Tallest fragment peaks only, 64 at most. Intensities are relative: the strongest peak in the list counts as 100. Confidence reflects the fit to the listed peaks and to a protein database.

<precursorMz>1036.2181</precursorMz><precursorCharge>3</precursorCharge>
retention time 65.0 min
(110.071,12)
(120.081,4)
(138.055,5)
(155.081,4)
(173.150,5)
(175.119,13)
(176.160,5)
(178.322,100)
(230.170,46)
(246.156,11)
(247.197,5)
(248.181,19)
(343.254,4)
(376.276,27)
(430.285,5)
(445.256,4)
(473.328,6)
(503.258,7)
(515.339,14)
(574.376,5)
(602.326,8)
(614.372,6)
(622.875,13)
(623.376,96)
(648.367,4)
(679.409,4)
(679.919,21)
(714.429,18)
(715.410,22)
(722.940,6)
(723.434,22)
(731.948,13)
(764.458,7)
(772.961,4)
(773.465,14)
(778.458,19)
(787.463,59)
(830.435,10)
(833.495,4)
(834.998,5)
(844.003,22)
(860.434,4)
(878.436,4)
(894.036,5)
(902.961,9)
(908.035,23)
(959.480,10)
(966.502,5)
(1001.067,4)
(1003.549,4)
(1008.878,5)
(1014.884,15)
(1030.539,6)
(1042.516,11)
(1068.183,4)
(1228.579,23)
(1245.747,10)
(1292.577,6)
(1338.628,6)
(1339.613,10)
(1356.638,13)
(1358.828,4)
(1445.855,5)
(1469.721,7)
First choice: (tmt)-K(lac)K(tmt)LETDISQIQGEM(ox)EDIVQEAR (moderate)
Observed mass: 3105.632 Da
Peak identities: 623.376 [b(6)^2], 787.463 [b(9)^2], 230.170 [intact tag], 1228.579 [y(11)-64], 908.035 [b(11)^2], 715.410 [y(6)], 844.003 [b(10)^2], 723.434 [b(8)^2], 679.919 [b(7)^2], 778.458 [b(9)-18^2], 714.429 [b(8)-18^2], 1014.884 [precursor-64^3], 515.339 [b(4)^2], 175.119 [y(1)], 1356.638 [y(12)-64], 1042.516 [y(9)-64], 246.156 [y(2)], 830.435 [y(7)], 959.480 [y(8)], 1245.747 [b(6)], 602.326 [y(5)], 503.258 [y(4)], 1469.721 [y(13)-64], 614.372 [b(6)-18^2], 1292.577 [y(11)], 1030.539 [precursor-17^3], 834.998 [b(10)-18^2], 1445.855 [b(8)], 430.285 [b(1)], 1001.067 [b(13)^2], 1358.828 [b(7)]

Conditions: Sample source (organism): Mus musculus. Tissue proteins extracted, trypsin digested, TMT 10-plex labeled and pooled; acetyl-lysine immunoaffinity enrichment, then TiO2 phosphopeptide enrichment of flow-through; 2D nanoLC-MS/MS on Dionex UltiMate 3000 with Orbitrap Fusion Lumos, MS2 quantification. Sample conditions: strain: C57BL/6J; material: quadriceps muscle; extract: TiO2 phosphopeptide enrichment (acetyl-lysine flow-through); sex: male; mixed groups: young, aged, aged + Corylin, pooled reference. Peptides were produced with trypsin as the protease. Acquisition was done on Orbitrap Fusion Lumos.